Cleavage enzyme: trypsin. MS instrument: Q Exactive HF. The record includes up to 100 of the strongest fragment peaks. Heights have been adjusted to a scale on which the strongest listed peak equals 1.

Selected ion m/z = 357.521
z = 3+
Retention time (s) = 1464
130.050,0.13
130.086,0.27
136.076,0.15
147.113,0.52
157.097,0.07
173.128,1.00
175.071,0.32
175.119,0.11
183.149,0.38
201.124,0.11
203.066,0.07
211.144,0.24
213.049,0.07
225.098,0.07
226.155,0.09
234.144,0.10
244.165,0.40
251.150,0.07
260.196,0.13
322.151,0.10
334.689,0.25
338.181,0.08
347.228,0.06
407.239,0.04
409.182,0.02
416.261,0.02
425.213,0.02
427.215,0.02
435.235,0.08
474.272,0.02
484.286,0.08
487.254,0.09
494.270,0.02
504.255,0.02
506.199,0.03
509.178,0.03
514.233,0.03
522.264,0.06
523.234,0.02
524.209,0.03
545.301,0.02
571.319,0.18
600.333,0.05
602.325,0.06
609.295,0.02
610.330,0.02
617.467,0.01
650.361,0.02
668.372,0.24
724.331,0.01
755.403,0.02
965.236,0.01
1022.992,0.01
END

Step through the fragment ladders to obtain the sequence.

The 3+ precursor ion, m/z 357.521, has neutral mass 1069.541 Da.

The y series goes from the C-terminus, and its starting value is water plus a proton (19.018):
y1 147.113: +128.095 = K
y2 234.144: +87.031 = S
y3 347.228: +113.084 = L/I
y4 484.286: +137.058 = H
y5 571.319: +87.033 = S
y6 668.372: +97.053 = P
y7 755.403: +87.031 = S
From the end of the y ladder to the whole peptide (MH+): 315.15 = an unassigned stretch

b fragments, read from the N-terminus, starting with one proton (1.007):
b2 201.124: +200.117 = a gap consistent with L/I + S, or T + V
b? 724.331: +523.207 = an unassigned stretch
Subtract the last b ion from the whole peptide (MH+, less water): 328.21 = an unassigned stretch

From b 201.124, y 755.403 and the neutral mass: 115.03 = D

Partial sequence: <gap 200.117>DSPSHLSK. L stands for leucine or isoleucine, which have the same mass.

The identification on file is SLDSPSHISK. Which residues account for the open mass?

The gap of 200.117 is SL, calculated 200.116.
Total: 1069.540 Da calculated, 1069.541 Da from the precursor.

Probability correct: 0.99
Assigned peaks: 147.113 is y1; 234.144 is y2; 347.228 is y3; 484.286 is y4; 571.319 is y5; 668.372 is y6; 334.689 is y6^2+; 755.403 is y7; 201.124 is b2; 724.331 is b7; 130.086 is y1-NH3; 650.361 is y6-H2O; 173.128 is a2; 175.071 is DS-CO internal; 203.066 is DS internal; 225.098 is SH internal; 251.150 is HI internal; 322.151 is PSH internal; 338.181 is SHI internal; 409.182 is SPSH internal; 425.213 is SHIS internal; 435.235 is PSHI internal; 522.264 is PSHIS internal